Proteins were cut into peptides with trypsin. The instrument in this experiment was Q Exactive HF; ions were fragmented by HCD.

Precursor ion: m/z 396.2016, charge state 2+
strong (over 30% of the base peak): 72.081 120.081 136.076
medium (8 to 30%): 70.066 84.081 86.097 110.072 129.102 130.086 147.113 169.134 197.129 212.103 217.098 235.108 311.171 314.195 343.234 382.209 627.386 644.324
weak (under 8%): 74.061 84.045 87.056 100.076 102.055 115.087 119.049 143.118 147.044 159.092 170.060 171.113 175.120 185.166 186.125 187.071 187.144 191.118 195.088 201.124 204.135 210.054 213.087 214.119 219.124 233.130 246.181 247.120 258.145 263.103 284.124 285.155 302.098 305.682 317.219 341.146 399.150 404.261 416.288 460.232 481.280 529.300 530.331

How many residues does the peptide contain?
It contains 7 residues.

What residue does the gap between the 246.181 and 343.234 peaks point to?
The spacing of 97.053 matches proline (P), whose residue mass is 97.053.

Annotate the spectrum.
147.113: y1 +K
246.181: y2 +V
343.234: y3 +P
529.300: y5 +AD
644.324: y6 +D
263.103: b2 +FD
129.102: y1-18
130.086: y1-17
235.108: a2
169.134: internal PV-28
187.071: internal DA
197.129: internal PV
213.087: internal DP
284.124: internal ADP
302.098: internal DAD
399.150: internal DADP
70.066: immonium P
72.081: immonium V
84.081: immonium K-17
120.081: immonium F

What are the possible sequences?
FDADPVK
Assignment confidence: 0.98
Next best: none
Looks chimeric with: YPNVAVK, charge 2, m/z 395.73; its peaks: y3 317.219, y4 416.288, y5 530.331, y6 627.386